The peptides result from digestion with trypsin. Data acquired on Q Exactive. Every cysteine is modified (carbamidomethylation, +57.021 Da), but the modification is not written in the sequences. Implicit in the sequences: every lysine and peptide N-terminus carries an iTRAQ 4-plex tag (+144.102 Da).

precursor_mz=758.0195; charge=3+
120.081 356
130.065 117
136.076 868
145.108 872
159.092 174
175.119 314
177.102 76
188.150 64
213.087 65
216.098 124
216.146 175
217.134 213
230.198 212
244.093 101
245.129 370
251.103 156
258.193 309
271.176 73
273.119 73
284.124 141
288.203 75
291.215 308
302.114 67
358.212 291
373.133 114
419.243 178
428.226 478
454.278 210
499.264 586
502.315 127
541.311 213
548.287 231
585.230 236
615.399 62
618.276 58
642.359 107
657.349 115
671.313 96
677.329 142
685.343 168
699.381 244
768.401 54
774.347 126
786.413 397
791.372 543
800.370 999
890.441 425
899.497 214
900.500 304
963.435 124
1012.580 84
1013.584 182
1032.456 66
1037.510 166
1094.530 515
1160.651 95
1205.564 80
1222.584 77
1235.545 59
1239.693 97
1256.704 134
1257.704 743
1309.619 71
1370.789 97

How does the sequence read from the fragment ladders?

The precursor sits at m/z 758.0195 with charge 3+, so the neutral mass is 2271.037 Da.

y ions in order from the C-terminus, measured from water plus a proton (19.018):
y1 175.119: +156.101 = R
y2 288.203: +113.084 = L/I
y3 419.243: +131.040 = M
y4 548.287: +129.044 = E
y5 677.329: +129.042 = E
y6 791.372: +114.043 = N
y7 890.441: +99.069 = V
y8 1037.510: +147.069 = F
y9 1094.530: +57.020 = G
y10 1222.584: +128.054 = Q
y11 1309.619: +87.035 = S
Delta mass, final y ion to intact peptide (MH+): 962.42 = an open gap

b series from the N-terminal end, starting value H+ (1.007):
b1 216.146: +215.139 = A with the terminal +144.10
b3 428.226: +212.080 = a gap that may be D + P (this step gives no order)
b4 499.264: +71.038 = A
b5 685.343: +186.079 = W
b6 800.370: +115.027 = D
b7 963.435: +163.065 = Y
b? 1235.545: +272.110 = an open gap

What the steps support is A<gap 212.080>AWDYSQGFVNEEMLR; they leave the rest open. Leu and Ile weigh the same, so both are written L.

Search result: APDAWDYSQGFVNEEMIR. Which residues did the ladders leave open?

PD accounts for the 212.080 gap (calc. 212.080).
Whole peptide: calculated 2271.039 Da, measured 2271.037.

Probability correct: 99%
Fragment annotation:
| m/z | ion |
|---|---|
| 120.081 | imm F |
| 136.076 | imm Y |
| 145.108 | cleaved tag |
| 159.092 | imm W |
| 175.119 | y1 |
| 188.150 | a1 |
| 213.087 | internal-PD |
| 216.098 | internal-SQ |
| 216.146 | b1 |
| 244.093 | internal-NE |
| 251.103 | internal-YS |
| 271.176 | y2-NH3 |
| 273.119 | internal-SQG |
| 284.124 | internal-PDA |
| 288.203 | y2 |
| 302.114 | internal-WD |
| 373.133 | internal-NEE |
| 419.243 | y3 |
| 428.226 | b3 |
| 499.264 | b4 |
| 548.287 | y4 |
| 585.230 | internal-PDAWD |
| 657.349 | a5 |
| 677.329 | y5 |
| 685.343 | b5 |
| 774.347 | y6-NH3 |
| 791.372 | y6 |
| 800.370 | b6 |
| 890.441 | y7 |
| 963.435 | b7 |
| 1032.456 | b8-H2O |
| 1037.510 | y8 |
| 1094.530 | y9 |
| 1205.564 | y10-NH3 |
| 1222.584 | y10 |
| 1235.545 | b10 |
| 1309.619 | y11 |